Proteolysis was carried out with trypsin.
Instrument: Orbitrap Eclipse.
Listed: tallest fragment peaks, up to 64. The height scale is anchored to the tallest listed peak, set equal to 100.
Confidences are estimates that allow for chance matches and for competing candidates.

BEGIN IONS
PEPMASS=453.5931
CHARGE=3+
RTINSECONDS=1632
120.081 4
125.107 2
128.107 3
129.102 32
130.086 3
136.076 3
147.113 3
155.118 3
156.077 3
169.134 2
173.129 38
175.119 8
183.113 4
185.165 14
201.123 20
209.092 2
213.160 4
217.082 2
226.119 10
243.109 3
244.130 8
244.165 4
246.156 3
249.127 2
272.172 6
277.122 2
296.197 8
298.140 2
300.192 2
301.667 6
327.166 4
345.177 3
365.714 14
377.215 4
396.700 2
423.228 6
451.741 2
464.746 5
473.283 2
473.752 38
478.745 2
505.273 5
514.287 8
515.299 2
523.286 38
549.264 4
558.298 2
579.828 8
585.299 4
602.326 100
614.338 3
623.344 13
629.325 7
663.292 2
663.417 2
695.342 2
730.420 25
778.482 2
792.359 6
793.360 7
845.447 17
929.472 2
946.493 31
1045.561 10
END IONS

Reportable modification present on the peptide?
No, none to report.

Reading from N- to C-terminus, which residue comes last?
It is arginine (R).

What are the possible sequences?
LSIVTDKPQTTR
Reliability: 99%
Alternative assignments: -

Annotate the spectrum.
602.326 [y5], 523.286 [y9++], 173.129 [a2], 473.752 [y8++], 946.493 [y8], 730.420 [y6], 201.123 [b2], 845.447 [y7], 365.714 [y6++], 185.165 [int IV-CO], 623.344 [y11++], 226.119 [int PQ], 1045.561 [y9], 579.828 [y10++], 244.130 [int DK], 175.119 [y1], 296.197 [b3-H2O], 423.228 [y7++], 301.667 [y5++], 464.746 [y8-H2O++], 505.273 [y4], 213.160 [int IV], 327.166 [int PQT], 585.299 [y5-NH3], 377.215 [y3], 183.113 [b2-H2O], 345.177 [int TDK], 614.338 [y11-H2O++], 300.192 [int SIV], 217.082 [int TD], 929.472 [y8-NH3]